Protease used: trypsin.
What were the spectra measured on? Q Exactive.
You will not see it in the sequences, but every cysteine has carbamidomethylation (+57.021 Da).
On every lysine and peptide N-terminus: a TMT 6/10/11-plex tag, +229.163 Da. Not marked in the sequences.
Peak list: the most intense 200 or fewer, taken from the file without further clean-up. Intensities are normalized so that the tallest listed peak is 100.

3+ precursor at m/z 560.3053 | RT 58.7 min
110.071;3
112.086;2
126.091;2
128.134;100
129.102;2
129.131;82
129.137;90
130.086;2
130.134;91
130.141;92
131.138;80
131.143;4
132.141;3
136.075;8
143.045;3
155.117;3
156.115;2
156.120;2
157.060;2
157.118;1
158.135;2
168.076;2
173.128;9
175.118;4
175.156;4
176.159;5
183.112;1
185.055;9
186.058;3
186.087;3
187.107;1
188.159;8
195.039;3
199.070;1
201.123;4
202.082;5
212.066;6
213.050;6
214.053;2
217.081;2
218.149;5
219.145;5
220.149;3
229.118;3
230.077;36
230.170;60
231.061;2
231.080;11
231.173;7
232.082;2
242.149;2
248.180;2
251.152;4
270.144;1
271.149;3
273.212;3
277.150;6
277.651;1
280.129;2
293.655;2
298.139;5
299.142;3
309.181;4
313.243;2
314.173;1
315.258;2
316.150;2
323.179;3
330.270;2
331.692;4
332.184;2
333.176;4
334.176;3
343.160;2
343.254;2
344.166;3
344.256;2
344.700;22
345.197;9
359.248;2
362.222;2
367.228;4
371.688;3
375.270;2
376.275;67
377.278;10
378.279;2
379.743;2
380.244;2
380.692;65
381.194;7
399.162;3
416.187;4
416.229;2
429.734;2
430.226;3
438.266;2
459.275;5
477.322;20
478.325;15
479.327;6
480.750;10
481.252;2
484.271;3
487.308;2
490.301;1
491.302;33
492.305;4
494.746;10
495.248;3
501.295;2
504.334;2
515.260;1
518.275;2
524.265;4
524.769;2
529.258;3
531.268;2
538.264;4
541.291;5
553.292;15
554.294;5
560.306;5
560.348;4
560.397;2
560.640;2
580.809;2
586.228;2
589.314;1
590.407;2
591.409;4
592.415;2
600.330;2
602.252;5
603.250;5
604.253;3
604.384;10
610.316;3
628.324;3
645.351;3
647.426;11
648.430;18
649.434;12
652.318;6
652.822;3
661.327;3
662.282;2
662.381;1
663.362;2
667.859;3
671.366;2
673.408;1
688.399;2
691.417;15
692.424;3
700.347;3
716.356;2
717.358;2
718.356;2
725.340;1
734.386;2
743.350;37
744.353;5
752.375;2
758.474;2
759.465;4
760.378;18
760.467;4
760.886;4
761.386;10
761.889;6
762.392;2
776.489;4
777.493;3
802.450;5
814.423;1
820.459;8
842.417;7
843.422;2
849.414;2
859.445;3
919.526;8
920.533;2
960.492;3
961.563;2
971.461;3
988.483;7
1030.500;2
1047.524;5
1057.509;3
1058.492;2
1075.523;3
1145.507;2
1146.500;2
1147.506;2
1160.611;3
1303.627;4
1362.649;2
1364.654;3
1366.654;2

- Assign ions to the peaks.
  376.275 -> y1 | 491.302 -> y2 | 604.384 -> y3 | 691.417 -> y4 | 820.459 -> y5 | 919.526 -> y6 | 667.859 -> y10++ | 345.197 -> b1 | 501.295 -> b2 | 251.152 -> b2++ | 645.351 -> b4 | 323.179 -> b4++ | 760.378 -> b5 | 380.692 -> b5++ | 859.445 -> b6 | 430.226 -> b6++ | 988.483 -> b7 | 494.746 -> b7++ | 1075.523 -> b8 | 538.264 -> b8++ | 1303.627 -> b10 | 652.318 -> b10++ | 359.248 -> y1-NH3 | 673.408 -> y4-H2O | 802.450 -> y5-H2O | 484.271 -> b2-NH3 | 242.149 -> b2-H2O++ | 541.291 -> b3-NH3 | 271.149 -> b3-NH3++ | 628.324 -> b4-NH3 | 314.173 -> b4-H2O++ | 743.350 -> b5-NH3 | 371.688 -> b5-H2O++ | 842.417 -> b6-NH3 | 971.461 -> b7-NH3 | 1057.509 -> b8-H2O | 1058.492 -> b8-NH3 | 529.258 -> b8-H2O++ | 960.492 -> a7 | 1047.524 -> a8 | 560.306 -> precursor+++ | 173.128 -> int. SL-CO | 183.112 -> int. SL-H2O | 199.070 -> int. ES-H2O | 201.123 -> int. SL | 217.081 -> int. ES | 229.118 -> int. VE | 298.139 -> int. VES-H2O | 316.150 -> int. VES | 416.187 -> int. RGSD | 112.086 -> immonium R-NH3 | 230.170 -> cleaved tag | 128.134 -> reporter ion | 129.131 -> reporter ion | 129.137 -> reporter ion | 130.134 -> reporter ion | 130.141 -> reporter ion | 131.138 -> reporter ion | 131.143 -> reporter ion | 132.141 -> reporter ion isotope | 231.173 -> cleaved tag isotope | 377.278 -> y1 isotope | 378.279 -> y1 2nd isotope | 381.194 -> b5++ isotope | 492.305 -> y2 isotope | 495.248 -> b7++ isotope | 560.640 -> precursor+++ isotope | 652.822 -> b10++ isotope | 692.424 -> y4 isotope | 744.353 -> b5-NH3 isotope | 761.386 -> b5 isotope | 762.392 -> b5 2nd isotope | 843.422 -> b6-NH3 isotope | 920.533 -> y6 isotope

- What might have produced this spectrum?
  1. DRGSDVESLDK - near certain, 99%

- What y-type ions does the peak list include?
  y1, y2, y3, y4, y5, y6 and y10.